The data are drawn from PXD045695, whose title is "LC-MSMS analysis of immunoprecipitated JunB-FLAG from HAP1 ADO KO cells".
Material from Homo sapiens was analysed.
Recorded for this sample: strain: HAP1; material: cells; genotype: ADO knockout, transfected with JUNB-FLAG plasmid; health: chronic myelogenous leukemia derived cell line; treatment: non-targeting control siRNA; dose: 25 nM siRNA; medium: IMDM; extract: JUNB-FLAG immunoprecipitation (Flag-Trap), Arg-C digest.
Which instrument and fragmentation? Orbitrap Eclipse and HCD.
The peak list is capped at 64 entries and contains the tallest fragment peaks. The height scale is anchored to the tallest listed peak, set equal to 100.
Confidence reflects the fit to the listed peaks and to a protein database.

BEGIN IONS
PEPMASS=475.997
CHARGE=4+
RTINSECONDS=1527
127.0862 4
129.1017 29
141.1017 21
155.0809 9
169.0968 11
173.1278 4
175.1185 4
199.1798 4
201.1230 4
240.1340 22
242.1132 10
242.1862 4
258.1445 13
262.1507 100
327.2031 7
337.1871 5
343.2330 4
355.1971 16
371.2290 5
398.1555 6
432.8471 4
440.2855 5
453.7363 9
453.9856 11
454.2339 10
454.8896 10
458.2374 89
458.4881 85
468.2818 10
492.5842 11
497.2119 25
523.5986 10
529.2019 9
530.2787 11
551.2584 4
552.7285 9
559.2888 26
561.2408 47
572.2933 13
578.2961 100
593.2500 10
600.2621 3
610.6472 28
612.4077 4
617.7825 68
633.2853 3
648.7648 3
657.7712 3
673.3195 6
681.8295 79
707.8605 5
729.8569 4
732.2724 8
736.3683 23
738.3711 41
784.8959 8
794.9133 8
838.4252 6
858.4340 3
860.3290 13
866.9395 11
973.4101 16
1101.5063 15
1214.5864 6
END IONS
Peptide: APGSLIKLQGC[Carbamidomethyl]RENDSR [high, 99%]
Chemical formula: C77H133N27O27S; Theoretical neutral mass: 1899.9585 Da; Matched intensity: 78%; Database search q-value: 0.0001; Source protein: Polypeptide N-acetylgalactosaminyltransferase 2 (GALNT2, Q10471); Protein positions: 503-519; Stretches of unproven order: G10-D15
Peaks accounted for: 127.0862 = int(PG-28); 141.1017 = a2; 155.0809 = int(PG); 169.0968 = b2; 173.1278 = int(SL-28); 175.1185 = y1; 201.1230 = int(SL); 240.1340 = int(GSL-18); 242.1132 = int(PGS); 242.1862 = int(IK); 258.1445 = int(GSL); 262.1507 = y2; 355.1971 = int(PGSL); 371.2290 = int(GSLI); 454.8896 = y11^3+; 458.2374 = y16^4+; 458.4881 = y16^4+ 13C; 468.2818 = int(PGSLI); 492.5842 = y12^3+; 497.2119 = y8^2+; 530.2787 = y13^3+; 552.7285 = y9-17^2+; 559.2888 = y14^3+; 561.2408 = y9^2+; 578.2961 = y15^3+; 610.6472 = y16^3+; 617.7825 = y10^2+; 673.3195 = y11-17^2+; 681.8295 = y11^2+; 729.8569 = y12-17^2+; 738.3711 = y12^2+; 794.9133 = y13^2+; 838.4252 = y14^2+; 858.4340 = y15-17^2+; 866.9395 = y15^2+